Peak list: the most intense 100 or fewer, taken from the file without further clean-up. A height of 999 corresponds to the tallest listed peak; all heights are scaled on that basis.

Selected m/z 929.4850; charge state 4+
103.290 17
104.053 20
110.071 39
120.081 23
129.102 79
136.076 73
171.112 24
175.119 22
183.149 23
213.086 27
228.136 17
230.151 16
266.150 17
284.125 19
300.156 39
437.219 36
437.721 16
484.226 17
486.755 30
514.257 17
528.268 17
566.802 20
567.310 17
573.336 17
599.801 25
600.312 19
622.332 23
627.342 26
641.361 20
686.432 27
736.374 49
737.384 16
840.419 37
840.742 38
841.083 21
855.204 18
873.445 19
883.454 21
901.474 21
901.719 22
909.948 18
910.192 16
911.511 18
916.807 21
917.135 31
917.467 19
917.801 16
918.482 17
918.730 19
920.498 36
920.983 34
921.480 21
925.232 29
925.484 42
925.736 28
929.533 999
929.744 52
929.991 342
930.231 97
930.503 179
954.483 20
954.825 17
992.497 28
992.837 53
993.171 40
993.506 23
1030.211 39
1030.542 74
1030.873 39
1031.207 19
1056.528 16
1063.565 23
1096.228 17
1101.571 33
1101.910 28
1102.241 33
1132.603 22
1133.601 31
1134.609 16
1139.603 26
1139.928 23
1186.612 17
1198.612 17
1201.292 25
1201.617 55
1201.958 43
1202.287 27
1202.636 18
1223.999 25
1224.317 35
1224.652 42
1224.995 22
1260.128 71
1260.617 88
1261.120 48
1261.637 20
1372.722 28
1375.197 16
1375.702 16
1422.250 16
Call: IGELDVLNITKPELWHERMEIPEVHNGYINR
Estimated confidence: very strong
Next best: nothing close
Precursor error: +3.3 ppm; Cleavages seen: 16 of 30; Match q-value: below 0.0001
Identified fragments: 104.05: imm. M, 110.07: imm. H, 136.08: imm. Y, 171.11: b2, 175.12: y1, 228.14: internal-LN, 230.15: internal-TK, 300.16: b3, 437.22: y7²⁺, 437.72: y7²⁺+i, 486.76: y8²⁺, 528.27: b5, 599.80: y10²⁺, 622.33: y5, 627.34: b6, 736.37: y6, 737.38: y6+i, 840.42: y20³⁺, 873.45: y7, 916.81: y22³⁺, 917.14: y22³⁺+i, 917.47: y22³⁺+2i, 917.80: y22³⁺+3i, 925.23: prec-NH3⁴⁺, 925.48: prec-NH3⁴⁺+i, 925.74: prec-NH3⁴⁺+2i, 954.48: y23³⁺, 954.83: y23³⁺+i, 992.50: y24³⁺, 992.84: y24³⁺+i, 993.17: y24³⁺+2i, 993.51: y24³⁺+3i, 1030.21: y25³⁺, 1030.54: y25³⁺+i, 1030.87: y25³⁺+2i, 1031.21: y25³⁺+3i, 1063.57: b18-H2O²⁺, 1101.57: y27³⁺, 1101.91: y27³⁺+i, 1102.24: y27³⁺+2i, 1198.61: y10, 1201.29: y30³⁺, 1201.62: y30³⁺+i, 1201.96: y30³⁺+2i, 1202.29: y30³⁺+3i, 1260.13: y20²⁺

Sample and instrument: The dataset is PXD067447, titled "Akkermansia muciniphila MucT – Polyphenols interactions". Organism: Akkermansia muciniphila ATCC BAA-835. Sample details: strain: MucT (ATCC BAA-835); material: cells; medium: basal medium; treatment: vehicle control; time: 12 h. The digest was prepared with trypsin. Measured on Orbitrap Exploris 480 (HCD).